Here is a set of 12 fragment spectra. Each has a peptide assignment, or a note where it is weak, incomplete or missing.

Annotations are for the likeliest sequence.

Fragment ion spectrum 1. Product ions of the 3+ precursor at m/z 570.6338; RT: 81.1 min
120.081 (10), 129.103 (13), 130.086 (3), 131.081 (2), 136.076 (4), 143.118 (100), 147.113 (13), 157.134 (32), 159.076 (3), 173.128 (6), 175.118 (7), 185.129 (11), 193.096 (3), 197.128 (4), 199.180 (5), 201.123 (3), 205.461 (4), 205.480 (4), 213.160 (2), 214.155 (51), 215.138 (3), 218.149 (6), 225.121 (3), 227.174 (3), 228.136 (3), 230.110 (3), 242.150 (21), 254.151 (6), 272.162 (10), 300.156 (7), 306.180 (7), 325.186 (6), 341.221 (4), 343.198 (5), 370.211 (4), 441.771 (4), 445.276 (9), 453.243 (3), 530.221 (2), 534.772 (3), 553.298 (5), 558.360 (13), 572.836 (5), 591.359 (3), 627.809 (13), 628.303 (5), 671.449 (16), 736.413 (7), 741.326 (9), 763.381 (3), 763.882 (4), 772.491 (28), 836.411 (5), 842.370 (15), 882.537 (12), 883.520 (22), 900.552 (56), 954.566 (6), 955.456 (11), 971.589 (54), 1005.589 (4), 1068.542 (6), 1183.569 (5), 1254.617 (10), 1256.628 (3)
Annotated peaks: 157.134 -> a2+; 175.118 -> y1+; 185.129 -> b2+; 254.151 -> b3-H2O+; 272.162 -> b3+; 300.156 -> IAD internal; 325.186 -> b4-H2O+; 343.198 -> b4+; 534.772 -> y8++; 627.809 -> y10++; 741.326 -> y5+; 763.381 -> y13++; 763.882 -> y13++ isotope; 842.370 -> y6+; 955.456 -> y7+; 1068.542 -> y8+; 1183.569 -> y9+; 1254.617 -> y10+
Interpretation: ALSAIADLLTNEH(+57.02)ER
ID confidence: 40%
Competing matches: ALSAIADLLTNE(+57.02)HER 20%; ALSAIADLLTNEHE(+57.02)R 15%; another sequence or form 25%
Measured neutral mass: 1708.880 Da

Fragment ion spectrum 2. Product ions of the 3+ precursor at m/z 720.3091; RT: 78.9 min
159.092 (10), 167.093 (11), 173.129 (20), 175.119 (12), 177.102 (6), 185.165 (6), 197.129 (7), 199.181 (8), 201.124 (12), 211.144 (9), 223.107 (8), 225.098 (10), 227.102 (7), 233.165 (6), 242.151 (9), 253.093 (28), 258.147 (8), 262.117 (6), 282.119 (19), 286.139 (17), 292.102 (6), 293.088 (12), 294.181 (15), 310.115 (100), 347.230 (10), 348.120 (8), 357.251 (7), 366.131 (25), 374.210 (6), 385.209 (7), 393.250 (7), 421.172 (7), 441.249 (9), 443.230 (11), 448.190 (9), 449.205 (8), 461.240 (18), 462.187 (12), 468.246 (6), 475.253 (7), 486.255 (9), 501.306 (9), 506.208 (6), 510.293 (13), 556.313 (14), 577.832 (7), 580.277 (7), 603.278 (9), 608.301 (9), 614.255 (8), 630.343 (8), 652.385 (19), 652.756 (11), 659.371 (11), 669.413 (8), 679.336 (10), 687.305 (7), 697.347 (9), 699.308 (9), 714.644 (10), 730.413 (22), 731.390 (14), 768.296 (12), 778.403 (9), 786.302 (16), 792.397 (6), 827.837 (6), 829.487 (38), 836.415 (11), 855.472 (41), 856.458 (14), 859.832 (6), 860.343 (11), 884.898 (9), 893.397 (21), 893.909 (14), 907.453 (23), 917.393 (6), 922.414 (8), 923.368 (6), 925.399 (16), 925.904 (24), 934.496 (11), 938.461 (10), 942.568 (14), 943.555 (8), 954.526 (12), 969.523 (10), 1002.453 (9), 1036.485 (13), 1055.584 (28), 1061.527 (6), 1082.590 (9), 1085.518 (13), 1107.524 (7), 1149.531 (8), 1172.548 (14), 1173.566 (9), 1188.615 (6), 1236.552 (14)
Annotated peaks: 159.092 -> immonium W; 282.119 -> a2+; 292.102 -> b2-H2O+; 294.181 -> y2+; 310.115 -> b2+; 441.249 -> y3+; 462.187 -> b7++; 614.255 -> PESYH internal; 652.756 -> b10++; 687.305 -> y10++; 714.644 -> precursor-NH3+++; 768.296 -> b6-H2O+; 786.302 -> b6+; 859.832 -> b13++; 923.368 -> b7+; 925.399 -> y14++; 925.904 -> y14++ isotope; 1002.453 -> y7+; 1085.518 -> y8-CH4SO+; 1149.531 -> y8+; 1172.548 -> y9-CH4SO+; 1236.552 -> y9+
Interpretation: DH(+57.02)PESYHSFM(+15.99)WNNFFK
ID confidence: 50%
Competing matches: (+57.02)-DHPESYHSFM(+15.99)WNNFFK 15%; D(+57.02)HPESYHSFM(+15.99)WNNFFK 10%; another sequence or form 25%
Measured neutral mass: 2157.905 Da

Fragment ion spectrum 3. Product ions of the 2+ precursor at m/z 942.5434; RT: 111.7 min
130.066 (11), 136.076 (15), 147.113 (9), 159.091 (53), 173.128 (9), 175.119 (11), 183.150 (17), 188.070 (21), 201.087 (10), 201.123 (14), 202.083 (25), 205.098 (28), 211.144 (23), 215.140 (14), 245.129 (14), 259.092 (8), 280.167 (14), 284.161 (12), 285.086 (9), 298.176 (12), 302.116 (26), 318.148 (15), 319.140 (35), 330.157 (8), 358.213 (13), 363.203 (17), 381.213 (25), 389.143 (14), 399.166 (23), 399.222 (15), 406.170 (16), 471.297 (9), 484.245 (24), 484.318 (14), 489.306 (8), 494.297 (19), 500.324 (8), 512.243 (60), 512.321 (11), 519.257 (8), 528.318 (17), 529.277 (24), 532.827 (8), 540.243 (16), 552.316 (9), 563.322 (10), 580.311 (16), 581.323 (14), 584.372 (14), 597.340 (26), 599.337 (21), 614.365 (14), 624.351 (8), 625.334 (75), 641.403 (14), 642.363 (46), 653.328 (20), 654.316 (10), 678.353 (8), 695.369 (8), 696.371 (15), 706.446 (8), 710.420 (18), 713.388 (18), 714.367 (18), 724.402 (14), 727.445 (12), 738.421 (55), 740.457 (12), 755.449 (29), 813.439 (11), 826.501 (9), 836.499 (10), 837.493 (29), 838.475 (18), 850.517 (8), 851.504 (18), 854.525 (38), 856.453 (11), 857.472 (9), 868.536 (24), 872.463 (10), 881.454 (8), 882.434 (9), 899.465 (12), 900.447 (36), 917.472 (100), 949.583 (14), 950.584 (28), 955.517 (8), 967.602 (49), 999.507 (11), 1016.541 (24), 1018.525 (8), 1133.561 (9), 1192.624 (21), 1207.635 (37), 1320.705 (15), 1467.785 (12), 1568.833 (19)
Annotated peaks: 159.091 -> immonium W; 173.128 -> LS-CO internal; 183.150 -> PL-CO internal; 201.123 -> LS internal; 202.083 -> SN internal; 205.098 -> y1+; 211.144 -> PL internal; 215.140 -> TL internal; 245.129 -> PF internal; 280.167 -> PLS-H2O internal; 298.176 -> PLS internal; 302.116 -> y2-NH3+; 319.140 -> y2+; 358.213 -> PFL internal; 389.143 -> y3-NH3+; 399.222 -> PLST internal; 406.170 -> y3+; 471.297 -> PFLI internal; 519.257 -> y4+; 529.277 -> b5+; 599.337 -> PLSTLS internal; 614.365 -> a6+; 624.351 -> b6-H2O+; 625.334 -> b6-NH3+; 642.363 -> b6+; 738.421 -> b7-NH3+; 755.449 -> b7+; 850.517 -> b8-H2O+; 851.504 -> b8-NH3+; 868.536 -> b8+; 899.465 -> y8-H2O+; 900.447 -> y8-NH3+; 917.472 -> y8+; 949.583 -> b9-H2O+; 950.584 -> b9-NH3+; 967.602 -> b9+; 999.507 -> y9-NH3+; 1016.541 -> y9+
Interpretation: INGPFLIIVPLSTLSNW
ID confidence: 99%
Competing matches: none
Mods: none | Explained intensity: 51% | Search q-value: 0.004 | Measured neutral mass: 1883.072 Da

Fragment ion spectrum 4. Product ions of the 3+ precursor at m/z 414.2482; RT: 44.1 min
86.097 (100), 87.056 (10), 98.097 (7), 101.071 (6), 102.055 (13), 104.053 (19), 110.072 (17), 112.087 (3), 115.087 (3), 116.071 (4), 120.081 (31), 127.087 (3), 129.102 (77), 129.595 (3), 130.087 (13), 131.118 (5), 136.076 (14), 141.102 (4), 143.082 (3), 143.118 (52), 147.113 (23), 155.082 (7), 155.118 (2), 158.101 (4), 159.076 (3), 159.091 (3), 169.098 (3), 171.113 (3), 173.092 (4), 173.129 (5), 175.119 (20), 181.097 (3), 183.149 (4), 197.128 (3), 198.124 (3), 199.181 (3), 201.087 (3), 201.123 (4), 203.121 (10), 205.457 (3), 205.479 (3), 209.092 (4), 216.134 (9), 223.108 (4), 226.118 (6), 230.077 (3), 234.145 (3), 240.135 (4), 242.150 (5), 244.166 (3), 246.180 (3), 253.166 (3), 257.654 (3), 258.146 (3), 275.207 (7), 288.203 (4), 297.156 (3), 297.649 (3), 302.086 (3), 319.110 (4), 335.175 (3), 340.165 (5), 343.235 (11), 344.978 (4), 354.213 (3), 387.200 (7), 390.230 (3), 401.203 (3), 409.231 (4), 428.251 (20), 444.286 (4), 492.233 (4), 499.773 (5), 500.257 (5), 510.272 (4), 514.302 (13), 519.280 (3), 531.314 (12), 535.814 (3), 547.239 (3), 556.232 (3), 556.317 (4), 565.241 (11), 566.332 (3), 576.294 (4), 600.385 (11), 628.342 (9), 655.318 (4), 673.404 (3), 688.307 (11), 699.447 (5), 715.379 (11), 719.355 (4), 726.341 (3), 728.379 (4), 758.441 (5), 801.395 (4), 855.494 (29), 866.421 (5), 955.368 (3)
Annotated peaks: 86.097 -> immonium L/I; 129.102 -> y1-H2O+; 130.087 -> y1-NH3+; 143.118 -> a1+; 147.113 -> y1+; 171.113 -> b1+; 226.118 -> PGA internal; 240.135 -> b2-H2O+; 242.150 -> b4++; 246.180 -> y2+; 258.146 -> b2+; 343.235 -> y3+; 354.213 -> KPGA internal; 428.251 -> y9++; 444.286 -> y4+; 531.314 -> y5+; 535.814 -> y11++; 758.441 -> y8+; 855.494 -> y9+
Interpretation: (+57.02)-ISKPGAVSTPVK
ID confidence: 85%
Competing matches: another sequence or form 15%
Mods: carbamidomethylation on the N-terminus | Explained intensity: 45% | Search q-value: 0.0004 | Measured neutral mass: 1239.723 Da

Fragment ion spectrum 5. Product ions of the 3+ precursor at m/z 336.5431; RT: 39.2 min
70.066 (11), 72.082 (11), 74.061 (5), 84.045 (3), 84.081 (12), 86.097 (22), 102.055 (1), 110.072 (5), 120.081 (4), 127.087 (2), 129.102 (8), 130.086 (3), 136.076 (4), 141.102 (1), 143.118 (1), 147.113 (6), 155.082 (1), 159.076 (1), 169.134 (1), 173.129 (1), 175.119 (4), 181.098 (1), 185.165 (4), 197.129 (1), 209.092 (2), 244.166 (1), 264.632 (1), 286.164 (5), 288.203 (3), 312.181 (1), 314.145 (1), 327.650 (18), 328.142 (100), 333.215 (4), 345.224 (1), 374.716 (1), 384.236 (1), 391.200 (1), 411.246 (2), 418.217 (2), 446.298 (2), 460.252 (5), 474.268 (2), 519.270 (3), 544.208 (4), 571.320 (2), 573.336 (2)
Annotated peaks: none
Interpretation: no confident match
Measured neutral mass: 1006.607 Da

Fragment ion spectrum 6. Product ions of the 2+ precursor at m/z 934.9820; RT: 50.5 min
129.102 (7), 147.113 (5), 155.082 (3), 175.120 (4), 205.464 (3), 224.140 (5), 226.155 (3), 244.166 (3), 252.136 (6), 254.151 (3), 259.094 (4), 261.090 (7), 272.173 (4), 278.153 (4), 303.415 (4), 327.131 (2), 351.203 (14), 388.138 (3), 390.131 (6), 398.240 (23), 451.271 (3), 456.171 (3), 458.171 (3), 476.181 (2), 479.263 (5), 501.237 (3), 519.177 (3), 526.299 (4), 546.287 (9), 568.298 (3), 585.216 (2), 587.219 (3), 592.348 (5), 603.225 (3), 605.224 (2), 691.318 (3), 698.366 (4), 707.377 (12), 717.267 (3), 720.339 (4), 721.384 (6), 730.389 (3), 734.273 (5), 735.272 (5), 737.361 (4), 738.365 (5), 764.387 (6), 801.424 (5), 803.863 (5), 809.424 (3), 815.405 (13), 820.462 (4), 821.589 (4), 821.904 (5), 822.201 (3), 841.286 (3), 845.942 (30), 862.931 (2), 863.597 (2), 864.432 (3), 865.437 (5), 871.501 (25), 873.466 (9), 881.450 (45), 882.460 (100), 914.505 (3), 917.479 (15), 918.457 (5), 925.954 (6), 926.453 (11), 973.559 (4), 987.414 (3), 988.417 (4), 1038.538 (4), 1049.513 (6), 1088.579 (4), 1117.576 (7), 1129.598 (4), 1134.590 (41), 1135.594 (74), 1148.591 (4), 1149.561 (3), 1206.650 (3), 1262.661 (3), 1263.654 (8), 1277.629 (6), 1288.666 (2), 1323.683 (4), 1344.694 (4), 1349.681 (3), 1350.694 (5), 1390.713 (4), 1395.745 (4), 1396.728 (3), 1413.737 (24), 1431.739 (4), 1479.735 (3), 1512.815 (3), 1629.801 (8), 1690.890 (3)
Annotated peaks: 129.102 -> y1-H2O+; 147.113 -> y1+; 451.271 -> a4+; 479.263 -> b4+; 546.287 -> y5+; 592.348 -> b5+; 721.384 -> b6+; 764.387 -> y13++; 820.462 -> b7+; 821.904 -> y14++; 1049.513 -> y9+; 1148.591 -> y10+; 1277.629 -> y11+; 1323.683 -> b11+; 1390.713 -> y12+
Interpretation: ILDHLEVSC(+71.04)NKPSTNK
ID confidence: 40%
Competing matches: another sequence or form 60%
Measured neutral mass: 1867.949 Da

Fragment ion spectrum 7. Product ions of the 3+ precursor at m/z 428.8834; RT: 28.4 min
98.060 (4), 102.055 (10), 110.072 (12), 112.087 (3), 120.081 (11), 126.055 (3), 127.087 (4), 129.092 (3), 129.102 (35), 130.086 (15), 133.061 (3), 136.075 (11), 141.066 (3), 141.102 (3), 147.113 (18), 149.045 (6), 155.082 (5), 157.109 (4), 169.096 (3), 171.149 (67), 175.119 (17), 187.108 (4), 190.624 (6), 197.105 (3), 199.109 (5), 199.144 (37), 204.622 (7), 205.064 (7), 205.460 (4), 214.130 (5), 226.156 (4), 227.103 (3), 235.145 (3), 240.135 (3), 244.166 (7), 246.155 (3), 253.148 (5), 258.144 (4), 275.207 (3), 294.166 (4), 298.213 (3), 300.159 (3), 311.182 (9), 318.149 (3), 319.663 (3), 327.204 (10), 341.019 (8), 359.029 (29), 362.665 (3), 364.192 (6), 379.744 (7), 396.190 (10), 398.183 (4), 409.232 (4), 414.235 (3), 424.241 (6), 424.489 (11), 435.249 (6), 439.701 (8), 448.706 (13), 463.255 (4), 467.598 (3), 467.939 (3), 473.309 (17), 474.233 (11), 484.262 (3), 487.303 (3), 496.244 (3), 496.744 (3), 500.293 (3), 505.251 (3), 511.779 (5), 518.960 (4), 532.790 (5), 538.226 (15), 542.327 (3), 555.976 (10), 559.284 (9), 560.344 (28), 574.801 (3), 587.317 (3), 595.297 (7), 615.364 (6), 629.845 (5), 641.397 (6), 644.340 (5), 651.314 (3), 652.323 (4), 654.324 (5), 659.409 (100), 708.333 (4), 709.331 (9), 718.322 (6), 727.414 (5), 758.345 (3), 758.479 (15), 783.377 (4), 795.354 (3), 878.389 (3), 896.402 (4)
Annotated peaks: 102.055 -> immonium E; 110.072 -> immonium H; 112.087 -> immonium R-NH3; 129.102 -> y1-H2O+; 130.086 -> y1-NH3+; 147.113 -> y1+; 187.108 -> b3-H2O++; 258.144 -> y2-H2O+; 294.166 -> b2+; 398.183 -> b6++; 439.701 -> b7-H2O++; 448.706 -> b7++; 496.244 -> y8++; 496.744 -> b8-NH3++; 505.251 -> b8++; 795.354 -> b6+; 878.389 -> b7-H2O+; 896.402 -> b7+
Interpretation: HRPTC(+71.04)ETLEK
ID confidence: 35%
Competing matches: another sequence or form 65%
Measured neutral mass: 1283.628 Da

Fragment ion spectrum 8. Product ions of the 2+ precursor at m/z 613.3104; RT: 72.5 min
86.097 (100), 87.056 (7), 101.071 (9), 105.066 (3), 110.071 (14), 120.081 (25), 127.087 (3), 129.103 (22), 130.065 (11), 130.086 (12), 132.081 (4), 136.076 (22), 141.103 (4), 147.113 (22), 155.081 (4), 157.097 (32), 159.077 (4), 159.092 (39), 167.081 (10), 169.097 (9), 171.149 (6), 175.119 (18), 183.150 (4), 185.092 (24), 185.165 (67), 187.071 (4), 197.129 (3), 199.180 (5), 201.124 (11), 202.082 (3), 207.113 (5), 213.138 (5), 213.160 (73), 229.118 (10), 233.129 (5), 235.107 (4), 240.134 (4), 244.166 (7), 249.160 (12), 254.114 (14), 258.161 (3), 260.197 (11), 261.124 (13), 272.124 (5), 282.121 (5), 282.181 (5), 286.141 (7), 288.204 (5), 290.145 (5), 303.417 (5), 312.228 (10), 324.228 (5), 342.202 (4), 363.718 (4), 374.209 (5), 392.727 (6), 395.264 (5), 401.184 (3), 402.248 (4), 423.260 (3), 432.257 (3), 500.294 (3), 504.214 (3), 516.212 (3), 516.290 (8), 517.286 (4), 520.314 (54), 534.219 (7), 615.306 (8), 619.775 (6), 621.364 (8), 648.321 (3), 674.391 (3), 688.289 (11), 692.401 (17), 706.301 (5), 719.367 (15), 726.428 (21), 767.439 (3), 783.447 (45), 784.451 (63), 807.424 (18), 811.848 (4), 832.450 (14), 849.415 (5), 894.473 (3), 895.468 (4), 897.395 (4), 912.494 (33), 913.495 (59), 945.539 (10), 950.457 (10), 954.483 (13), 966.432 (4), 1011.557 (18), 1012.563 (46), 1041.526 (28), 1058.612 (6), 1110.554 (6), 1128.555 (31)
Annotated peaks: 86.097 -> immonium L/I; 120.081 -> immonium F; 129.103 -> y1-H2O+; 130.086 -> y1-NH3+; 136.076 -> immonium Y; 147.113 -> y1+; 157.097 -> a2+; 167.081 -> b2-H2O+; 185.092 -> b2+; 254.114 -> b3-H2O+; 260.197 -> y2+; 272.124 -> b3+; 374.209 -> PYI internal; 401.184 -> b4-H2O+; 423.260 -> y3+; 516.212 -> b5-H2O+; 520.314 -> y4+; 534.219 -> b5+; 621.364 -> y5+; 674.391 -> y6-H2O+; 688.289 -> b7-H2O+; 692.401 -> y6+; 706.301 -> b7+; 807.424 -> y7+; 1041.526 -> y9+; 1110.554 -> y10-H2O+; 1128.555 -> y10+
Interpretation: PSSFDATPYIK
ID confidence: 99%
Competing matches: none
Mods: none | Explained intensity: 37% | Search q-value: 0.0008 | Measured neutral mass: 1224.606 Da

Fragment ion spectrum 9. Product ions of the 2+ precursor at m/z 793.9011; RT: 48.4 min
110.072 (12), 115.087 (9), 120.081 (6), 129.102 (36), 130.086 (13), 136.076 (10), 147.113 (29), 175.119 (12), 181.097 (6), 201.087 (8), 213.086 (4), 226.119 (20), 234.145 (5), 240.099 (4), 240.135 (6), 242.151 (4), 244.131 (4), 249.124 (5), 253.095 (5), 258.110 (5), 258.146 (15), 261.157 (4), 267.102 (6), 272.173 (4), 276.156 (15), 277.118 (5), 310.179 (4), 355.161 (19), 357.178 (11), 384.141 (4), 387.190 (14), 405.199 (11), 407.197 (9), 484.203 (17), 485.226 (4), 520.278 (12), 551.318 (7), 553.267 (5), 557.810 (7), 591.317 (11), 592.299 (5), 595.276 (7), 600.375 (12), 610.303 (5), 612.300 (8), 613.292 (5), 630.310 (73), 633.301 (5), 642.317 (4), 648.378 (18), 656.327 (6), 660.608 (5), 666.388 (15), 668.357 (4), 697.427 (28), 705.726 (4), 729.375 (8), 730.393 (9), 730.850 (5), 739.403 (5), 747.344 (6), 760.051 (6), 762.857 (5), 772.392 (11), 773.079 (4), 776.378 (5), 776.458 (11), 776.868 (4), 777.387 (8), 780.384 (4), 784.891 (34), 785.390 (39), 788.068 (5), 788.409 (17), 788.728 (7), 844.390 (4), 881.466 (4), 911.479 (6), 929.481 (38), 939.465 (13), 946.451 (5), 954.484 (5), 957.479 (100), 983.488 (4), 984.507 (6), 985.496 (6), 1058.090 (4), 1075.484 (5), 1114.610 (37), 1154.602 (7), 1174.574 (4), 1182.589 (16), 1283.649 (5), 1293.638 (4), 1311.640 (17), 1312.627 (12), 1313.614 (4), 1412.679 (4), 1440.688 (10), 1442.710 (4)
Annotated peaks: 120.081 -> immonium F; 129.102 -> y1-H2O+; 130.086 -> y1-NH3+; 147.113 -> y1+; 226.119 -> PQ internal; 240.099 -> QE-H2O internal; 249.124 -> a2+; 258.110 -> QE internal; 258.146 -> y2-H2O+; 276.156 -> y2+; 277.118 -> b2+; 355.161 -> PQE internal; 387.190 -> y3-H2O+; 405.199 -> y3+; 484.203 -> PQEE internal; 591.317 -> y11++; 612.300 -> y5-H2O+; 630.310 -> y5+; 633.301 -> b5+; 656.327 -> b12++; 729.375 -> y13++; 747.344 -> b7+; 784.891 -> precursor-H2O++; 785.390 -> precursor-NH3++; 844.390 -> b8+; 929.481 -> a9+; 939.465 -> b9-H2O+; 954.484 -> y9+; 957.479 -> b9+; 1154.602 -> a11+; 1182.589 -> b11+; 1311.640 -> b12+; 1412.679 -> a13+; 1440.688 -> b13+
Interpretation: EFEGR(+14.02)GGPLPQEEK
ID confidence: 80%
Competing matches: EFE(+14.02)GRGGPLPQEEK 5%
Measured neutral mass: 1585.788 Da

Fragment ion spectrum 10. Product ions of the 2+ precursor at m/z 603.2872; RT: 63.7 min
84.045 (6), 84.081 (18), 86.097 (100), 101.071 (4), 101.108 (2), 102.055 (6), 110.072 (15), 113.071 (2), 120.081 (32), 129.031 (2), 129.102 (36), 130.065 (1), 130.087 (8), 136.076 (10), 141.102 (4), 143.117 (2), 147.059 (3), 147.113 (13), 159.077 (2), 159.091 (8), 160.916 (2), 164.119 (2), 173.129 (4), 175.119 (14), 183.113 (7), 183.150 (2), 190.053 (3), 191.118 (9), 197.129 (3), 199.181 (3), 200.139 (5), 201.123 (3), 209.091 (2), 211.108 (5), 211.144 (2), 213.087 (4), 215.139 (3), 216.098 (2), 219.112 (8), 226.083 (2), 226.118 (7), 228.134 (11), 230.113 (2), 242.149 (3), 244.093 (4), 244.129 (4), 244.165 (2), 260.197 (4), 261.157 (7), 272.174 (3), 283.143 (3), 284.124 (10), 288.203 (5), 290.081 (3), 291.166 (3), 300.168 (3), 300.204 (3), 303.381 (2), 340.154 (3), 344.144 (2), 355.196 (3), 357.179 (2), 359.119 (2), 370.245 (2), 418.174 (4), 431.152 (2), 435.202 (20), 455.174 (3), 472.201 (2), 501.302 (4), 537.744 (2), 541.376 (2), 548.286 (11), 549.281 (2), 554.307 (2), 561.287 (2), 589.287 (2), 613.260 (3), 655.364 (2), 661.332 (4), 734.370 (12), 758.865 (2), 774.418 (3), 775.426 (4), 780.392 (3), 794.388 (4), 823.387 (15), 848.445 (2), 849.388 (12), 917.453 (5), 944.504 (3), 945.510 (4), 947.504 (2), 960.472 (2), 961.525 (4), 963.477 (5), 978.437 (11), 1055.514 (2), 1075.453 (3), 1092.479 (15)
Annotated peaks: 84.045 -> immonium E-H2O; 84.081 -> immonium K-NH3; 86.097 -> immonium L/I; 101.108 -> immonium K; 102.055 -> immonium E; 129.102 -> y1-H2O+; 130.087 -> y1-NH3+; 147.113 -> y1+; 159.091 -> immonium W; 200.139 -> a2+; 211.108 -> b2-NH3+; 216.098 -> NE-CO internal; 226.083 -> NE-H2O internal; 228.134 -> b2+; 244.093 -> NE internal; 244.129 -> y2-NH3+; 261.157 -> y2+; 340.154 -> b3-NH3+; 357.179 -> b3+; 359.119 -> NED internal; 418.174 -> y3-NH3+; 435.202 -> y3+; 455.174 -> b4-NH3+; 472.201 -> b4+; 548.286 -> y4+; 734.370 -> y5+; 849.388 -> y6+; 978.437 -> y7+; 1075.453 -> y8-NH3+; 1092.479 -> y8+
Interpretation: INEDWLC(+71.04)NK
ID confidence: 90%
Competing matches: none
Mods: propionamide on C7 | Explained intensity: 54% | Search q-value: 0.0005 | Measured neutral mass: 1204.560 Da

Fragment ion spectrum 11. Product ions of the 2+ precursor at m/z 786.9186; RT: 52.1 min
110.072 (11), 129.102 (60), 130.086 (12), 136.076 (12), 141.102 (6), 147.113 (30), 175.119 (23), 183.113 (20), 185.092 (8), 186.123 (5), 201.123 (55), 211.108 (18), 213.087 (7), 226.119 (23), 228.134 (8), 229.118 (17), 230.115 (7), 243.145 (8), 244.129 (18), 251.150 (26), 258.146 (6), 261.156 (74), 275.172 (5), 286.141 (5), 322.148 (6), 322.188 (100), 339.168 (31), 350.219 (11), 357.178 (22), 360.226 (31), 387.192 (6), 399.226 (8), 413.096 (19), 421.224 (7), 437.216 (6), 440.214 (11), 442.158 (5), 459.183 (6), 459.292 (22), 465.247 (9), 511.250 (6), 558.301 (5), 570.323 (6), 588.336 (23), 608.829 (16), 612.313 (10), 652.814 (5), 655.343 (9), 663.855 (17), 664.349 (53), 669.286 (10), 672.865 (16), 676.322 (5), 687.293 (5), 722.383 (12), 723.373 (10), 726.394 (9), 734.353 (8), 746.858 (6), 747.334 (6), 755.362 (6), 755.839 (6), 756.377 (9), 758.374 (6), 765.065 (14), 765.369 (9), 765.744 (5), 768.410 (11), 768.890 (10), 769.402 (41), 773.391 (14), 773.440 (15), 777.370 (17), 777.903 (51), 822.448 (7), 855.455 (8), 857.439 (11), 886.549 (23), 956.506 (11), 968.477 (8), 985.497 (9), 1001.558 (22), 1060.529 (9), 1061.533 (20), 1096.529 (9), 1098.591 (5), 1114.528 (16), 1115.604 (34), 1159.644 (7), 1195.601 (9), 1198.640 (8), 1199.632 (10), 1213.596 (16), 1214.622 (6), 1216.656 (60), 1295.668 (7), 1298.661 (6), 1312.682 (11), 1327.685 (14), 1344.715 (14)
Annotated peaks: 129.102 -> y1-H2O+; 130.086 -> y1-NH3+; 147.113 -> y1+; 201.123 -> a2+; 211.108 -> b2-H2O+; 228.134 -> VQ internal; 229.118 -> b2+; 230.115 -> QT internal; 243.145 -> y2-H2O+; 244.129 -> y2-NH3+; 261.156 -> y2+; 339.168 -> b3-H2O+; 357.178 -> b3+; 360.226 -> y3+; 440.214 -> b4-H2O+; 459.183 -> QTND internal; 459.292 -> y4+; 558.301 -> y9++; 570.323 -> y5-H2O+; 588.336 -> y5+; 608.829 -> y10++; 663.855 -> y11-H2O++; 664.349 -> y11-NH3++; 669.286 -> b6-H2O+; 672.865 -> y11++; 687.293 -> b6+; 722.383 -> y12++; 773.440 -> y6+; 777.903 -> precursor-H2O++; 886.549 -> y7+; 968.477 -> b8-NH3+; 985.497 -> b8+; 1001.558 -> y8+; 1096.529 -> b9-H2O+; 1098.591 -> y9-NH3+; 1114.528 -> b9+; 1115.604 -> y9+; 1195.601 -> b10-H2O+; 1198.640 -> y10-H2O+; 1199.632 -> y10-NH3+; 1213.596 -> b10+; 1216.656 -> y10+; 1295.668 -> b11-NH3+; 1312.682 -> b11+; 1327.685 -> y11-NH3+; 1344.715 -> y11+
Interpretation: EVQTNDLK(+57.02)EVVNK
ID confidence: 90%
Competing matches: none
Mods: carbamidomethylation on K8 | Explained intensity: 59% | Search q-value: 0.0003 | Measured neutral mass: 1571.823 Da

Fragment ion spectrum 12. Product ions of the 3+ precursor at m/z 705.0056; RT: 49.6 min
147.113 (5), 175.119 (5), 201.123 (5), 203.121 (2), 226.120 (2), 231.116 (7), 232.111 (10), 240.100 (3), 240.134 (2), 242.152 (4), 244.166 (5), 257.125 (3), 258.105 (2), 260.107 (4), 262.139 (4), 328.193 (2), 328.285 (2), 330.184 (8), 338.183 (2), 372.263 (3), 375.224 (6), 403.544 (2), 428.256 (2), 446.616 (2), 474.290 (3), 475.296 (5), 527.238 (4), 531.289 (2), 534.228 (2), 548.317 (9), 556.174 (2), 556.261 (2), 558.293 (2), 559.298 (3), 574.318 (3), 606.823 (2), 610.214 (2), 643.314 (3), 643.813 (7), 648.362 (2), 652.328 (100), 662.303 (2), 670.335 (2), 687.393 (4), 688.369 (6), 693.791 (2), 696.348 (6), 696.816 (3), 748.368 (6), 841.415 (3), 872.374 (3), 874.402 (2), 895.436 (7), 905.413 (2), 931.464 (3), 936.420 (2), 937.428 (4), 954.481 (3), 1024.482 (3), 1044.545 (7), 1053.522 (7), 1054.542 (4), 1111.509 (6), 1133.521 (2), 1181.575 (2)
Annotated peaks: 147.113 -> y1+; 242.152 -> b2+; 244.166 -> y2+; 372.263 -> y3+; 556.261 -> y9++; 574.318 -> y5+; 748.368 -> y6+; 872.374 -> y14++; 895.436 -> y7+; 936.420 -> y15++; 1024.482 -> y8+; 1111.509 -> y9+
Interpretation: LQKEM(+15.99)QDLSEFC(+71.04)SDKPK
ID confidence: 40%
Competing matches: another sequence or form 60%
Measured neutral mass: 2111.995 Da

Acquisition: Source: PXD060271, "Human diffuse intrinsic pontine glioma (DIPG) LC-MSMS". The sample under study is from Homo sapiens. Sample details: material: cells; extract: anti-Flag immunoprecipitation. enzyme=trypsin. Spectra were acquired by HCD fragmentation; the instrument was Q Exactive HF.